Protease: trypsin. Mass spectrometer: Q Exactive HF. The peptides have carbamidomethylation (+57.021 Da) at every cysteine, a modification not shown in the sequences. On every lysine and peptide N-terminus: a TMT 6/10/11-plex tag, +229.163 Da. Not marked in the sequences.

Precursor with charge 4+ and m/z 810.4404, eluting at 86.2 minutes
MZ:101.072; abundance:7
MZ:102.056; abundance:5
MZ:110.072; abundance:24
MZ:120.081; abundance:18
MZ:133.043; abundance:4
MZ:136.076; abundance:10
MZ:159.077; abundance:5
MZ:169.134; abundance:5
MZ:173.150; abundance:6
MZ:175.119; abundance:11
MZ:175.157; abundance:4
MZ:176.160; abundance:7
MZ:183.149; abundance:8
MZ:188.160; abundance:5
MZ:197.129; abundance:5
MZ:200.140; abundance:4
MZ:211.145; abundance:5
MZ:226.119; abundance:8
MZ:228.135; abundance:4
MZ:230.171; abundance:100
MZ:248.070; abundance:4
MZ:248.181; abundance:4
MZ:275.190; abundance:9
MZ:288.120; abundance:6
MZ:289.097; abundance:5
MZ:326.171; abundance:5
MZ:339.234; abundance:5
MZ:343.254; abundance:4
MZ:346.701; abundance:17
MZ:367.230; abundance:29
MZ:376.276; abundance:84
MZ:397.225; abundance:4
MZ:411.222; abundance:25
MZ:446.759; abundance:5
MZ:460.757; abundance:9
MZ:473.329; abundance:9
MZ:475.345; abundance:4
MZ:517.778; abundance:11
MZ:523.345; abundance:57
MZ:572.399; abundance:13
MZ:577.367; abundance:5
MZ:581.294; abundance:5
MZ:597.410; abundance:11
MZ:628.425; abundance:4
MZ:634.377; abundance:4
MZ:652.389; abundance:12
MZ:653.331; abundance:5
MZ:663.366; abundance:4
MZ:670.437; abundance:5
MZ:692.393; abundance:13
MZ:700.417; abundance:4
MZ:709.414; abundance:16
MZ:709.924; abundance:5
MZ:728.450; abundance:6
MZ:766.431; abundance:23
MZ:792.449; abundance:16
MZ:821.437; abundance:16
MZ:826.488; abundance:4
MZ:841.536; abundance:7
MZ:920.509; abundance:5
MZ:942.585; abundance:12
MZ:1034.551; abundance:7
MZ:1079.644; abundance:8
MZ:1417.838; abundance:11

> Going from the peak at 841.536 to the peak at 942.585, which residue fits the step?
Here the gap is 101.049, a match for threonine (T) with its residue mass of 101.048.

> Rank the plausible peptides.
HPLDEVNLASCQLDPAGLHTLMPVLLR
How sure: 99%

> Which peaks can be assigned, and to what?
175.12  y_1+
597.41  y_5+
728.45  y_6+
841.54  y_7+
942.59  y_8+
1079.64  y_9+
1417.84  y_13+
367.23  b_1+
577.37  b_3+
692.39  b_4+
346.70  b_4++
821.44  b_5+
411.22  b_5++
920.51  b_6+
460.76  b_6++
1034.55  b_7+
517.78  b_7++
652.39  y_12-NH3++
700.42  y_13-H2O++
339.23  a_1+
226.12  int(PAG)
326.17  int(PLD)
101.07  imm. Q
102.06  imm. E
110.07  imm. H
133.04  imm. C(cam)
230.17  intact tag